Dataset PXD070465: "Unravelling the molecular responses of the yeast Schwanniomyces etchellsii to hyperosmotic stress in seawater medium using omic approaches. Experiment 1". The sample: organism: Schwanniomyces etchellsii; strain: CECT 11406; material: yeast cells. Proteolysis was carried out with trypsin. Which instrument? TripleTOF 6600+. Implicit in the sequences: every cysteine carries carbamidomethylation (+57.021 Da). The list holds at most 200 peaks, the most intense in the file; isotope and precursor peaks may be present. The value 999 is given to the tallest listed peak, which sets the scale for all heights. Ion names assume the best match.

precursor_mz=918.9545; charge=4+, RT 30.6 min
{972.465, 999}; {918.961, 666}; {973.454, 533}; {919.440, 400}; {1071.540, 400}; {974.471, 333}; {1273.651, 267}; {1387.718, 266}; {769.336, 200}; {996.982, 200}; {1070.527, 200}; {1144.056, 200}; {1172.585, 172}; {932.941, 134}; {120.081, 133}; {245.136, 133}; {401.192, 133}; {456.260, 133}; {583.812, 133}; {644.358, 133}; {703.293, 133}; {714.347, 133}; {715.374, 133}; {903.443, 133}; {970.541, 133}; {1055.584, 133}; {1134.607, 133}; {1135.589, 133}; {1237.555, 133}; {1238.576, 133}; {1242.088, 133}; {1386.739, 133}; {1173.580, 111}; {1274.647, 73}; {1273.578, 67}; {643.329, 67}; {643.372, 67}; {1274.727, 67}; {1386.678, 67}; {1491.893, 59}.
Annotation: 120.081 is imm. F | 583.812 is b11++ | 715.374 is y6 | 769.336 is int(PCPWLD) | 918.961 is parent++++ | 932.941 is b19++ | 972.465 is y8 | 996.982 is b20++ | 1070.527 is b21++ | 1071.540 is y9 | 1144.056 is b22++ | 1172.585 is y10 | 1173.580 is y10 isotope | 1242.088 is b24-H2O++ | 1273.651 is y11 | 1274.647 is y11 isotope | 1386.739 is y12
Best hit: HTKPGLLSM(+15.99)ANAGPNTNGSQFFITTVPCPWLDGK (0.90)
Modified residues: oxidation on M9 | Formula: C163H250N44O49S2 | Mass error: +0.7 ppm | Matched intensity: 54% | Cleavages seen: 10 of 33 | Precursor neutral mass: 3671.789 Da | Order not shown by the fragments: H1-N11, A12-S19, P27-C28, P29-K34